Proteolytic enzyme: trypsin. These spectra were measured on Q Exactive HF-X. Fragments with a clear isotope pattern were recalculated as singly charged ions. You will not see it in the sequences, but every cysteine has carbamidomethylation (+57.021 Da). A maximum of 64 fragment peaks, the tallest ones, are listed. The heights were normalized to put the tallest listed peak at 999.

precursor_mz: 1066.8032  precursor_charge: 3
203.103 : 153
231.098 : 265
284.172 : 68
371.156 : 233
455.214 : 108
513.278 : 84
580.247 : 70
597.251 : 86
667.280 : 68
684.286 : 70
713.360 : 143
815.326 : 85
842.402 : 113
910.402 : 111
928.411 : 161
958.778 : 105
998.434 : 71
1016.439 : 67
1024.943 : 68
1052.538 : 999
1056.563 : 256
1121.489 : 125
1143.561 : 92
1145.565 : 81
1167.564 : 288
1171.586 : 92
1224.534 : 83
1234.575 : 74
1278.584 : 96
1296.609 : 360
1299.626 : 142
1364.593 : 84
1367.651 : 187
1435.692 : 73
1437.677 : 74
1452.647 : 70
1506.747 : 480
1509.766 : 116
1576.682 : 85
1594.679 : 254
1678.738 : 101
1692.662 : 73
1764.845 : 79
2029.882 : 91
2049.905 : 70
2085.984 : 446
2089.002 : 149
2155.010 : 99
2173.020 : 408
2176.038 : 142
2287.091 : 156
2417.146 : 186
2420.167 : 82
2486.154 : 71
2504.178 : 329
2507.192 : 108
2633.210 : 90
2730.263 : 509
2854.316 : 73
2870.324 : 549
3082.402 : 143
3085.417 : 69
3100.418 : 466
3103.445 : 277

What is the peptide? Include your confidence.
1. TEAS[Phospho]PESMLSPSHGSNPIEDPLEAETQHK | 98%

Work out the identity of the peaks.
{"a2": 203.10, "b2": 231.10, "y2": 284.17, "b4-H3PO4": 371.16, "internal-PIED": 455.21, "y4": 513.28, "internal-PSHGSN": 580.25, "b6-H3PO4": 597.25, "b7-H3PO4": 684.29, "y6": 713.36, "b8-H3PO4": 815.33, "y7": 842.40, "b9-H3PO4": 928.41, "b20-H3PO4²⁺": 1024.94, "y9": 1052.54, "y21²⁺": 1143.56, "y10": 1167.56, "y11": 1296.61, "y13": 1506.75, "b16-H3PO4": 1594.68, "b16": 1692.66, "y16": 1764.85, "y19": 2085.98, "y20-H2O": 2155.01, "y20": 2173.02, "y22": 2417.15, "y23-H2O": 2486.15, "y23": 2504.18, "y24": 2633.21, "y25": 2730.26, "y27-H3PO4": 2870.32}

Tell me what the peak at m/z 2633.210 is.
m/z 2633.210 is identified as y24, representing the last 24 residues (ESMLSPSHGSNPIEDPLEAETQHK), charge 1+.

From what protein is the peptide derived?
Bromodomain-containing protein 8 (BRD8, Q9H0E9), residues 576 to 604.